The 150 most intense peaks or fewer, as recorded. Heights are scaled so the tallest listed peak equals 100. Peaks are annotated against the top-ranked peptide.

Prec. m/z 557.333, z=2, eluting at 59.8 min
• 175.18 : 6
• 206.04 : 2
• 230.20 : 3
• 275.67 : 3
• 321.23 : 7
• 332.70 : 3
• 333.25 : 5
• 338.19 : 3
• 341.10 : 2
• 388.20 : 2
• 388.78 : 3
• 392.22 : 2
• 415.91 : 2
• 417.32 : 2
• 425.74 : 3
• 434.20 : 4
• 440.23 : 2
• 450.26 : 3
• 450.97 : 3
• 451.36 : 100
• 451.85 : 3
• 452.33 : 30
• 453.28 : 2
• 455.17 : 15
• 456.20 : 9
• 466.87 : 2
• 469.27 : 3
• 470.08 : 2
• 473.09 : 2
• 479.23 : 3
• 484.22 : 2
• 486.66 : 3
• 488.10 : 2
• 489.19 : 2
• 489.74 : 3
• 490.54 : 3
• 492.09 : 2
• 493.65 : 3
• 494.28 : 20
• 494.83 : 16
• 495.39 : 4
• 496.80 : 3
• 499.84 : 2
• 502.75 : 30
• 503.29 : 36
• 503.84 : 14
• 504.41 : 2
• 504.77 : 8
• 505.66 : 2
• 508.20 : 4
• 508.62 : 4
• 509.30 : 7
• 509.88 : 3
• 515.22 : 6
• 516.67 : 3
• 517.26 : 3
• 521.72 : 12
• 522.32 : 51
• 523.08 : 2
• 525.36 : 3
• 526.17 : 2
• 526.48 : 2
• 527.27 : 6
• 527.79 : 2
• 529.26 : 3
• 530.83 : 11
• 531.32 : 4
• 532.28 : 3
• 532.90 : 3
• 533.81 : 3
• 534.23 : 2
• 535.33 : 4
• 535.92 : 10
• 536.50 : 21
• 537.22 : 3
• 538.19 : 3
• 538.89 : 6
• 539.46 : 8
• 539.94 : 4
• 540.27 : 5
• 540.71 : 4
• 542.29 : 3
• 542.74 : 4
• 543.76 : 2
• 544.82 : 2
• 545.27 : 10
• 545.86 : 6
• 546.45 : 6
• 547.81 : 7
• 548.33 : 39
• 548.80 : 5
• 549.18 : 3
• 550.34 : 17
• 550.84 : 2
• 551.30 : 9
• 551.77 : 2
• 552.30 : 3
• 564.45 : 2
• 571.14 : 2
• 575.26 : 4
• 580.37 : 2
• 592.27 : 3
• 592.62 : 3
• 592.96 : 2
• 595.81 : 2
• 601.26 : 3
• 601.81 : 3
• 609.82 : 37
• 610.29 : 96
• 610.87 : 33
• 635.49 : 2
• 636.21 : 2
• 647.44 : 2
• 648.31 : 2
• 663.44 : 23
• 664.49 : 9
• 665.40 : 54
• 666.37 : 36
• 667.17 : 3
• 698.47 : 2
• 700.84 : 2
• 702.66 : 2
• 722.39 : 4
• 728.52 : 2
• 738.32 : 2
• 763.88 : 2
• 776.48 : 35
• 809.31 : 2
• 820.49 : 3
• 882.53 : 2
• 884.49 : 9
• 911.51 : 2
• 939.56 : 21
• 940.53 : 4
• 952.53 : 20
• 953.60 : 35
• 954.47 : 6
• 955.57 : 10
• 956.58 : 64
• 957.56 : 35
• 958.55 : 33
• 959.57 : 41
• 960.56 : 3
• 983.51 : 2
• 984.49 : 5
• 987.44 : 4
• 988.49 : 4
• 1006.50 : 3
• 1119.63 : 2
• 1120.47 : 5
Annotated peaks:
175.18 → y1
338.19 → y2
392.22 → b1
451.36 → y3 or a2
479.23 → b2
522.32 → y4
548.33 → p-H2O 2+
663.44 → b4
664.49 → b4 M+1
722.39 → y6
776.48 → b5
939.56 → b6
940.53 → b6 M+1
Hits:
- [+304.2071]-SSLALYR, near certain, 98%
Modified residues: a TMTpro tag on the N-terminus
Calculated monoisotopic mass: 1112.6514 Da
Share of listed intensity explained: 21%
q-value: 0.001
Source protein: DNA polymerase III subunit gamma/tau (dnaX, A0ABY3WTU4)
Location: 2-8
Protein's organism: Streptomyces formicae
Residues whose order the peaks leave open: none

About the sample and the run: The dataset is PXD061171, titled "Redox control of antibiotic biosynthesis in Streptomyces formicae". The sample analysed here came from Streptomyces formicae. Sample details: material: whole-cell biomass; medium: SFM agar; time: 5 days growth. The digesting enzyme was trypsin. Mass spectrometer: Orbitrap Eclipse. Fragmentation method: CID. Fragment tolerance: 0.5 m/z.